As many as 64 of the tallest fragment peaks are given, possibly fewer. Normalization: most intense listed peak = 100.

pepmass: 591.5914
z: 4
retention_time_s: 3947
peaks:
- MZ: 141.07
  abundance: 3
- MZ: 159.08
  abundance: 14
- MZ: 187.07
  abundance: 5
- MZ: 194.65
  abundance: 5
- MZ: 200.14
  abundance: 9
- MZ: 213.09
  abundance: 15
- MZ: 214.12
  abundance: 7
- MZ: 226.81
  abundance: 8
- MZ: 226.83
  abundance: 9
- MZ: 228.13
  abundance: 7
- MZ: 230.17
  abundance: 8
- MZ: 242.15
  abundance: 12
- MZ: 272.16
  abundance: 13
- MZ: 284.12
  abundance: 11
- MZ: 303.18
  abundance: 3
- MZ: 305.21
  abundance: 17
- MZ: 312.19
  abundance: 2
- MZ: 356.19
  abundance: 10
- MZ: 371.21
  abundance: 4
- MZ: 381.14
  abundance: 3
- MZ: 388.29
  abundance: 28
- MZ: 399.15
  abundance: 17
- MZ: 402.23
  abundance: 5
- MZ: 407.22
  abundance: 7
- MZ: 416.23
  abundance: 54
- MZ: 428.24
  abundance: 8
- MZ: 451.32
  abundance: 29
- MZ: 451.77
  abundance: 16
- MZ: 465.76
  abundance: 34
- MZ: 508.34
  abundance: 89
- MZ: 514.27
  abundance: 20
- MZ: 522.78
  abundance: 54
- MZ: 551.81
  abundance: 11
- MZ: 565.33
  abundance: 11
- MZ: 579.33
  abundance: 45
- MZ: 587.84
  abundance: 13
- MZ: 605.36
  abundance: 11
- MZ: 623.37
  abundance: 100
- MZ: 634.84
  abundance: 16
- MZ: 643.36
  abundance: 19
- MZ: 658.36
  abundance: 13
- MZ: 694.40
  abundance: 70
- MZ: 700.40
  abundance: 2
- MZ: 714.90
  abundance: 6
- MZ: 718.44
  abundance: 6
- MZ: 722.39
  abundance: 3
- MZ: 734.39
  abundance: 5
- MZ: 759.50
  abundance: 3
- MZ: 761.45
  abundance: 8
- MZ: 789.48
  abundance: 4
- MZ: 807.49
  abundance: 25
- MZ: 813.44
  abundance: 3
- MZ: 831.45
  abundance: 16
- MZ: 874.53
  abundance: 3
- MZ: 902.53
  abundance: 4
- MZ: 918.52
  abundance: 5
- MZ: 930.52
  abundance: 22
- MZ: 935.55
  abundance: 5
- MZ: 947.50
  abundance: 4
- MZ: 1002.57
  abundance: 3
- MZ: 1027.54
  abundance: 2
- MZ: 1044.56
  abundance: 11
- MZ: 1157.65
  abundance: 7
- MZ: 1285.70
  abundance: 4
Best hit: TGIPDADK(tmtpro)VNIQIADGK(tmtpro), probability 99%
Mods: a TMTpro tag on K8 and a TMTpro tag on K17 | Chemical formula: C91[13C]14H177N23[15N]4O33 | Calculated mass: 2362.3353 Da | Precursor error: +0.5 ppm | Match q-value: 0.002
Peak identities: b2-H2O at 141.07, b2 at 159.08, int DA at 187.07, int NI-CO at 200.14, int PD at 213.09, int VN at 214.12, int NI at 228.13, int IQ at 242.15, b3 at 272.16, int PDA at 284.12, y3-H2O^2+ at 303.18, tag ion at 305.21, y3^2+ at 312.19, int NIQ at 356.19, int PDAD at 399.15, y1 at 451.32, y2 at 508.34, b8^2+ at 551.81, y3-H2O at 605.36, y3 at 623.37, b10^2+ at 658.36, y4 at 694.40, b11^2+ at 714.90, int ADK(tmtpro)V at 718.44, int DADK(tmtpro) at 734.39, int K(tmtpro)VNI at 759.50, int DK(tmtpro)VN at 761.45, y5-H2O at 789.48, y5 at 807.49, int PDADK(tmtpro) at 831.45, y6-NH3 at 918.52, int PDADK(tmtpro)V at 930.52, y6 at 935.55

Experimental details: Digested with trypsin. Run on Orbitrap Fusion Lumos.